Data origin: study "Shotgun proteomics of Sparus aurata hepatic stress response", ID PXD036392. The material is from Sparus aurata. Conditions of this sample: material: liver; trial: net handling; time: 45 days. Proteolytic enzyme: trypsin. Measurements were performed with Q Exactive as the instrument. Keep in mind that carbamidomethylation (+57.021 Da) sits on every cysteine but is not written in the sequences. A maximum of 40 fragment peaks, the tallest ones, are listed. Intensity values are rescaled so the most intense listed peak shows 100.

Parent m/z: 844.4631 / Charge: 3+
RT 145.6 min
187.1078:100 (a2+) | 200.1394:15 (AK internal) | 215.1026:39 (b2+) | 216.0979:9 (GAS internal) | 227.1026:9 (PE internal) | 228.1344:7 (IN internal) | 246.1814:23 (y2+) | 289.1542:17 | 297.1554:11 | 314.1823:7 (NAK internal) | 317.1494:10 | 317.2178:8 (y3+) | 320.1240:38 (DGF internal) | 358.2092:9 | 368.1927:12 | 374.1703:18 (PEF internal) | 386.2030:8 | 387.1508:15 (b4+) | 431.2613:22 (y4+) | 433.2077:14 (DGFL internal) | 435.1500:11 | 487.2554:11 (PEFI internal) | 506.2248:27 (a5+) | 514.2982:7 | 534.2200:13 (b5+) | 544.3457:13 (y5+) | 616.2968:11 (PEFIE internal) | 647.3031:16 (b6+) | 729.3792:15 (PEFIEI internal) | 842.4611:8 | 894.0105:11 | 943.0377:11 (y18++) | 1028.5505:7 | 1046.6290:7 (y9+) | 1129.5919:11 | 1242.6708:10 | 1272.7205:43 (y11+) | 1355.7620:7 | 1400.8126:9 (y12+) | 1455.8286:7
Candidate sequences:
#1 DVDGFLVGGASLKPEFIEIINAKV (90%)
Theoretical neutral mass: 2530.3683 Da
Error: -0.3 ppm
Matched intensity: 77%
Bonds covered: 11 of 23
Protein: Triosephosphate isomerase (TPI1, A0A671Y7U2)
Species: Sparus aurata
Observed mass: 2530.367 Da